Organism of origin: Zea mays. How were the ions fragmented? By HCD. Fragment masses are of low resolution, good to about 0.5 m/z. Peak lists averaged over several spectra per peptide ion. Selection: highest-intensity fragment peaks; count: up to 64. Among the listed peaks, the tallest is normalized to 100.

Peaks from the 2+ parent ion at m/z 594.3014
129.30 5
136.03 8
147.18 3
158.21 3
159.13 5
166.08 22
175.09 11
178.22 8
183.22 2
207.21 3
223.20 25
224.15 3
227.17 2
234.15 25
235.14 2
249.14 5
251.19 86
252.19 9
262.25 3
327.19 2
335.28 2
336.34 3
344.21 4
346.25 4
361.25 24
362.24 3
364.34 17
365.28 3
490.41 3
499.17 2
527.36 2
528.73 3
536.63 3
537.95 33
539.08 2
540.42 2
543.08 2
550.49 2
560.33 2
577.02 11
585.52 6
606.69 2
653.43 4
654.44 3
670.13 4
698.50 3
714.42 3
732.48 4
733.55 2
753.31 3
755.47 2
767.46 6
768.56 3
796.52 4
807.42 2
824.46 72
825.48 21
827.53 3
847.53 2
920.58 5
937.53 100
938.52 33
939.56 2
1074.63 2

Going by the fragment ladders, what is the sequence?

With m/z 594.3014 and charge 2+, the precursor has a neutral mass of 1186.588 Da.

y ladder (C-terminus first), start = water + proton (19.018):
y1 175.09: +156.07 = R
y2 361.25: +186.16 = W
y3 490.41: +129.16 = E
y4 653.43: +163.02 = Y
y5 767.46: +114.03 = N
y6 824.46: +57.00 = G
y7 937.53: +113.07 = L/I
y8 1074.63: +137.10 = H
What remains between the final y ion and the whole peptide (MH+)? 112.97 = L/I

b series, reading in from the N-terminus, initial value a proton (1.007):
b2 251.19: +250.18 = a gap, perhaps C + F, or C + M(+15.99), or H + L/I, or S + Y
b3 364.34: +113.15 = L/I
b 698.50: +334.16 = a gap (residues unknown)
b 827.53: +129.03 = E
From the last b ion up to MH+ less water: 342.05 = a gap, perhaps R + W

The peptide assignment is LHLGNYEWR, for which the calculated mass is 1186.588 Da. The masses do not tell L from I, so that choice is not read from the ladders.

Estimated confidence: firm
Explained peaks: 136.03 imm(Y), 158.21 y1-NH3+, 159.13 imm(W), 175.09 y1+, 223.20 a2+, 234.15 b2-NH3+, 251.19 b2+, 327.19 y4++, 336.34 a3+, 344.21 y2-NH3+, 346.25 b3-H2O+, 361.25 y2+, 362.24 y2+ 13C, 364.34 b3+, 365.28 b3+ 13C, 490.41 y3+, 537.95 y8++, 653.43 y4+, 698.50 b6+, 767.46 y5+, 768.56 y5+ 13C, 807.42 y6-NH3+, 824.46 y6+, 825.48 y6+ 13C, 827.53 b7+, 920.58 y7-NH3+, 937.53 y7+, 938.52 y7+ 13C, 1074.63 y8+